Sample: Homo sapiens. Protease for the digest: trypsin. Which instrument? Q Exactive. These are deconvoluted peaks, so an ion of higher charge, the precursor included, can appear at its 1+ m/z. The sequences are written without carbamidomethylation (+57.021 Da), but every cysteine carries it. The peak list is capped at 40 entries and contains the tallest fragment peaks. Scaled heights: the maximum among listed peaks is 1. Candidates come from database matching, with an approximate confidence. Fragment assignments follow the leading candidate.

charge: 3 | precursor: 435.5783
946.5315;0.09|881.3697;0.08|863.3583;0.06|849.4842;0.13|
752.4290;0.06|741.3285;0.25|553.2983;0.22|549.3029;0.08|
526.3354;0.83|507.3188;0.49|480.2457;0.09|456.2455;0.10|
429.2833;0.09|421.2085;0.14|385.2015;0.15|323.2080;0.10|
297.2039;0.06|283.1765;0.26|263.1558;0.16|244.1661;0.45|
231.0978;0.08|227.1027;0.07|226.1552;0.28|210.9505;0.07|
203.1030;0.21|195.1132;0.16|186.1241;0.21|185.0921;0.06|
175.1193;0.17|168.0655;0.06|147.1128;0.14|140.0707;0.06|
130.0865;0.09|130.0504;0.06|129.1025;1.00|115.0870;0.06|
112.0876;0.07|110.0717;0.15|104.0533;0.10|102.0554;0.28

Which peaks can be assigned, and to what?
147.11,y_1 +K
244.17,y_2 +P
429.28,y_4 +GK
526.34,y_5 +P
752.43,y_7 +PE
849.48,y_8 +P
946.53,y_9 +P
231.10,b_2 +TE
456.25,b_4 +KP
553.30,b_5 +P
129.10,y_1-H2O
130.09,y_1-NH3
226.16,y_2-H2O
203.10,a_2
283.18,PGK internal
323.21,KPP internal
421.21,PPPE internal
102.06,imm(E)

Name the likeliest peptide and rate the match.
  TEKPPPEPGKPK	very high

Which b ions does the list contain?
b2, b4 and b5.

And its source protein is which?
Histone-lysine N-methyltransferase NSD2 (NSD2, O96028), residues 1338 to 1349.

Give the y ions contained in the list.
y1, y2, y4, y5, y7, y8 and y9.

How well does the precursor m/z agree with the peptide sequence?
The calculated value is m/z 435.5785, and the resulting error is -0.4 ppm.